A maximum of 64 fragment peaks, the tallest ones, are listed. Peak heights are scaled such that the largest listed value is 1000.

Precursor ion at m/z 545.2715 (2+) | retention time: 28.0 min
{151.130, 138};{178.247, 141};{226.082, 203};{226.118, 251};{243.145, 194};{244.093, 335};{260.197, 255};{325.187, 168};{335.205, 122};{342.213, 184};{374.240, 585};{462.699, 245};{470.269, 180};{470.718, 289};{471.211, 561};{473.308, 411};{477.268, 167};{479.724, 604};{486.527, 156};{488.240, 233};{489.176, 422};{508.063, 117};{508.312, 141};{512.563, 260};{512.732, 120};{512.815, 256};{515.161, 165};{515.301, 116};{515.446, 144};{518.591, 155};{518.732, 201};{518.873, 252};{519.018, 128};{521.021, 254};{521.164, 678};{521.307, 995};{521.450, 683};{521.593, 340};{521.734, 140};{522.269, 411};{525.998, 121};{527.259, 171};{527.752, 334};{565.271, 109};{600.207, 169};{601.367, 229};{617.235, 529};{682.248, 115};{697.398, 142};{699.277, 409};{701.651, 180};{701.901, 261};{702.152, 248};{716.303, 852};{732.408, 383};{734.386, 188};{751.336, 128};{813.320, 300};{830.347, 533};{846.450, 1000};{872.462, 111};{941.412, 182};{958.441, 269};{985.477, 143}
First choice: NENMQVNKI [near certain, 99%]
PTMs: none
Monoisotopic mass: 1088.5284 Da
Matched intensity: 49%
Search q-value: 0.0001
Source protein: DNA topoisomerase 2-alpha (TOP2A, P11388)
Protein positions: 10-18
Protein's organism: Homo sapiens
Measured neutral mass: 1088.528 Da
Annotation: 226.082: b2-H2O; 243.145: internal NK; 244.093: b2; 260.197: y2; 342.213: internal VNK; 374.240: y3; 470.269: internal QVNK; 470.718: b8-H2O++; 471.211: b8-NH3++; 473.308: y4; 479.724: b8++; 489.176: b4; 600.207: b5-NH3; 601.367: y5; 617.235: b5; 699.277: b6-NH3; 716.303: b6; 732.408: y6; 813.320: b7-NH3; 830.347: b7; 846.450: y7; 941.412: b8-NH3; 958.441: b8

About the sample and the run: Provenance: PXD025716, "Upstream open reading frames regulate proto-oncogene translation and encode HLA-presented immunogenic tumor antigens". The biological material was derived from Homo sapiens. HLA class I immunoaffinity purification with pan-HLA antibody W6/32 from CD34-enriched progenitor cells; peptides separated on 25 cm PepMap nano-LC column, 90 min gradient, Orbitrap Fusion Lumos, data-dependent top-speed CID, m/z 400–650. Experimental condition: material: CD34-enriched hematopoietic progenitor cells from mobilized blood; clinical group: benign (no hematological malignancy); extract: HLA class I peptides (W6/32 immunoaffinity); method: nano-LC-MS/MS, Orbitrap Fusion Lumos, CID, positive. These are peptides measured without any protease digest. For these spectra the fragmentation method was CID.